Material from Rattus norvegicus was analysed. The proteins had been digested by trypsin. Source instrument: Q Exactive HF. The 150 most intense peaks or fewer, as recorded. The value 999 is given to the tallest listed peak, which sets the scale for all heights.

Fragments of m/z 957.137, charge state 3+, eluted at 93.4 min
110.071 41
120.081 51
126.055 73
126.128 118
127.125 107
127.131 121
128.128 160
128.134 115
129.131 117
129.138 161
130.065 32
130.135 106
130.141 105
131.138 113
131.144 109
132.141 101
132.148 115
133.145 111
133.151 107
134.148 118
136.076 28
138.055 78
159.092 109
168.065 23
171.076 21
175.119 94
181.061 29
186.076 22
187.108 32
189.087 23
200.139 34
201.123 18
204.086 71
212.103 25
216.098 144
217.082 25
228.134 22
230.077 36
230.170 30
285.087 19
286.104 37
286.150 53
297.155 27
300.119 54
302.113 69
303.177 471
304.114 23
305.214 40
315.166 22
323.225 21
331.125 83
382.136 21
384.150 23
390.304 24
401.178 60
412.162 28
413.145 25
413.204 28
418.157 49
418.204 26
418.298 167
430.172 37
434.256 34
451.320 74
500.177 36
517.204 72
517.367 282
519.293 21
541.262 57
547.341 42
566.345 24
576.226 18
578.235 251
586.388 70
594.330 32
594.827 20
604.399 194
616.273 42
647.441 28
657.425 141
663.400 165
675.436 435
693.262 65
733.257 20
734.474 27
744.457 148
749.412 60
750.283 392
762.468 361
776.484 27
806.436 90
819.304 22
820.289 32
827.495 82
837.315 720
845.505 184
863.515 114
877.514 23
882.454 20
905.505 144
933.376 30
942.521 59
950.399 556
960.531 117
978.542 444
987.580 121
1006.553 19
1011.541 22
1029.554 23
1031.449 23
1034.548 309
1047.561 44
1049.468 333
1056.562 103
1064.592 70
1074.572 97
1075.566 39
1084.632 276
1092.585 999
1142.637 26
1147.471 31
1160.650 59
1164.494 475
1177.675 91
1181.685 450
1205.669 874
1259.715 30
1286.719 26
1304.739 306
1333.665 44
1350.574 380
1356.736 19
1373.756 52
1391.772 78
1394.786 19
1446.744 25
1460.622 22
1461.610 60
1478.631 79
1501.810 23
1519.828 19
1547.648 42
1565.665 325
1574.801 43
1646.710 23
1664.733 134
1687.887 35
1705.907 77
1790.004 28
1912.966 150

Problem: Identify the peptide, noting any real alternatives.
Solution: (+304.21)-LVSASTDNIVSQWDVLSGDC(+57.02)DQR, 0.99

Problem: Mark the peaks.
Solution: reporter ion at 126.128, reporter ion at 127.125, reporter ion at 127.131, reporter ion at 128.128, reporter ion at 128.134, reporter ion at 129.131, reporter ion at 129.138, reporter ion at 130.135, reporter ion at 130.141, reporter ion at 131.138, reporter ion at 131.144, reporter ion at 132.141, reporter ion at 132.148, reporter ion at 133.145, reporter ion at 133.151, reporter ion at 134.148, W immonium at 159.092, int ST-H2O at 171.076, y1 at 175.119, int VS at 187.108, int ST at 189.087, int NI-CO at 200.139, int LS at 201.123, int SQ at 216.098, int TD at 217.082, int NI at 228.134, int DN at 230.077, int STD-H2O at 286.104, y2-NH3 at 286.150, int VSQ-H2O at 297.155, int WD at 302.113, y2 at 303.177, int STD at 304.114, tag ion at 305.214, int VSQ at 315.166, int TDN at 331.125, a1 at 390.304, y3-NH3 at 401.178, int STDN at 418.157, y3 at 418.204, b1 at 418.298, int QWD at 430.172, int SQWD at 517.204, b2 at 517.367, y4 at 578.235, b3-H2O at 586.388, b3 at 604.399, a4 at 647.441, b4-H2O at 657.425, b4 at 675.436, y5 at 693.262, y6-NH3 at 733.257, a5 at 734.474, b5-H2O at 744.457, y6 at 750.283, b5 at 762.468, y7-H2O at 819.304, y7-NH3 at 820.289, y7 at 837.315, b6-H2O at 845.505, b6 at 863.515, y8-NH3 at 933.376, y8 at 950.399, b7-H2O at 960.531, b7 at 978.542, y9-H2O at 1031.449, y9 at 1049.468, a8 at 1064.592, b8-H2O at 1074.572, b8-H2O isotope at 1075.566, b8 at 1092.585, y10-NH3 at 1147.471, y10 at 1164.494, a9 at 1177.675, b9 at 1205.669, b10-H2O at 1286.719, b10 at 1304.739, y11 at 1350.574, b11-H2O at 1373.756, b11 at 1391.772, y12-H2O at 1460.622, y12-NH3 at 1461.610, y12 at 1478.631, b12-H2O at 1501.810, b12 at 1519.828, y13-H2O at 1547.648, y13 at 1565.665, y14-H2O at 1646.710, y14 at 1664.733, b13-H2O at 1687.887, b13 at 1705.907

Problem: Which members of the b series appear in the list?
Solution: b1, b2, b3, b4, b5, b6, b7, b8, b9, b10, b11, b12 and b13.

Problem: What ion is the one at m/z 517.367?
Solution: The m/z 517.367 peak is b2, meaning the first 2 residues (LV), charge 1+.